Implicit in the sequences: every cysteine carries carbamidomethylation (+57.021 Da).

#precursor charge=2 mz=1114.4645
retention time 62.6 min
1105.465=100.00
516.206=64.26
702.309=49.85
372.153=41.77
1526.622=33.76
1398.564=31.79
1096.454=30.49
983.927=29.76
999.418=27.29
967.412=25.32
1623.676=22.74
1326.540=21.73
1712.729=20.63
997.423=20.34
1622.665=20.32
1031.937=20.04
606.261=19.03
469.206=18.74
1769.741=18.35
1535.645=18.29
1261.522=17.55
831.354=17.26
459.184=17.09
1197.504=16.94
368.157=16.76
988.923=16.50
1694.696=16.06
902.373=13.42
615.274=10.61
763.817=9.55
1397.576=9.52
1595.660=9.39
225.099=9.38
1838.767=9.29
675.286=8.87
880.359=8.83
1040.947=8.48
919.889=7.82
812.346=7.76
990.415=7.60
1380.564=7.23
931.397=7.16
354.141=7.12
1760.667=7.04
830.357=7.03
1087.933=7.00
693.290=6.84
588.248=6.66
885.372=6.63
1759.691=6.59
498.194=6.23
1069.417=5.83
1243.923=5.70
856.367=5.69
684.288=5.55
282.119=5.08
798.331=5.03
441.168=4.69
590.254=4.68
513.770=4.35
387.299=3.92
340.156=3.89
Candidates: {"TEHTHSHHTEEAESVGSHSE": "99%"}
Modifications: none | Intensity explained: 87% | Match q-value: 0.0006 | Protein's organism: Helicobacter pylori | Observed mass: 2226.914 Da
Matched peaks:
ion	m/z
y3	372.15
y4	459.18
y5	516.21
y6	615.27
y7	702.31
y8	831.35
y9	902.37
y12	1261.52
y13	1398.56
y14	1535.65
y15	1622.67
y16 2+	880.36
y18 2+	999.42
b3	368.16
b4	469.21
b5	606.26
b6	693.29
b7	830.36
b8	967.41
b10	1197.50
b11	1326.54
b12	1397.58
b13	1526.62
b13 2+	763.82
b15	1712.73
b16	1769.74
b16 2+	885.37
b18 2+	997.42
b19 2+	1040.95
y3-H2O	354.14
y4-H2O	441.17
y5-H2O	498.19
y7-H2O	684.29
y13-H2O	1380.56
y18-H2O 2+	990.42
b5-H2O	588.25
b6-H2O	675.29
b7-H2O	812.35
b10-H2O 2+	590.25
b14-H2O	1595.66
b14-H2O 2+	798.33
b15-H2O	1694.70
b17-H2O	1838.77
b17-H2O 2+	919.89
b19-H2O 2+	1031.94
a3	340.16
prec-H2O 2+	1105.47
internal HS	225.10
internal GSH	282.12
y15 M+1	1623.68

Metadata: The sample: organism: Helicobacter pylori. Digestion enzyme: trypsin.